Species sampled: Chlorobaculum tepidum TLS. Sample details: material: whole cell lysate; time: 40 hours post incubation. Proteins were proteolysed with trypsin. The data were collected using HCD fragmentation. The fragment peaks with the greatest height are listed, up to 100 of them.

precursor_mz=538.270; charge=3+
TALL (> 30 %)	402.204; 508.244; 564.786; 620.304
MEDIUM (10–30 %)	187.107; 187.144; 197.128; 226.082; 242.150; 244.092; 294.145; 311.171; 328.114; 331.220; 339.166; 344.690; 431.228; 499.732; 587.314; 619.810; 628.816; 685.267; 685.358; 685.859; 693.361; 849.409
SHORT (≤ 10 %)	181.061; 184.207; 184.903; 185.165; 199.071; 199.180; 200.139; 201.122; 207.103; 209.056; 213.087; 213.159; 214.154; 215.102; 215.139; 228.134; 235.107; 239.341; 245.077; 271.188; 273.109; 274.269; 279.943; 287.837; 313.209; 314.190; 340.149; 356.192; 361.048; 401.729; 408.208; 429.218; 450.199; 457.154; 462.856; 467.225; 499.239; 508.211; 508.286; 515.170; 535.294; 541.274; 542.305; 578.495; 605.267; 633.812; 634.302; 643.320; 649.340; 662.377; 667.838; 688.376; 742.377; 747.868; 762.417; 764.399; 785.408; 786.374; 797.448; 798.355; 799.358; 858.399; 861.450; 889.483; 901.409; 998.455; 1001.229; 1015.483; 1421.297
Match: ENLQLPDDEIDRR, probability 99%
Mods: none | Explained intensity: 62% | Cleavages seen: 8 of 12 | Organism: Chlorobaculum tepidum | Measured neutral mass: 1611.788 Da
Matched peaks: 200.139 int(NL-CO), 213.087 int(PD), 214.154 int(LQ-CO), 226.082 b(2)-H2O, 228.134 int(NL), 242.150 int(LQ), 244.092 b(2), 245.077 int(DE), 313.209 y(2)-H2O, 314.190 y(2)-NH3, 328.114 int(PDD), 331.220 y(2), 339.166 b(3)-H2O, 340.149 b(3)-NH3, 344.690 y(5)^2, 356.192 int(NLQ), 402.204 y(6)^2, 429.218 y(3)-NH3, 457.154 int(PDDE), 467.225 b(4)-H2O, 499.239 y(8)-H2O^2, 499.732 y(8)-NH3^2, 508.244 y(8)^2, 542.305 y(4)-NH3, 564.786 y(9)^2, 619.810 y(10)-H2O^2, 620.304 y(10)-NH3^2, 628.816 y(10)^2, 685.267 int(PDDEID), 685.358 y(11)^2, 685.859 y(11)^2 13C, 688.376 y(5), 742.377 y(12)^2, 786.374 y(6)-NH3, 901.409 y(7)-NH3, 998.455 y(8)-NH3, 1015.483 y(8)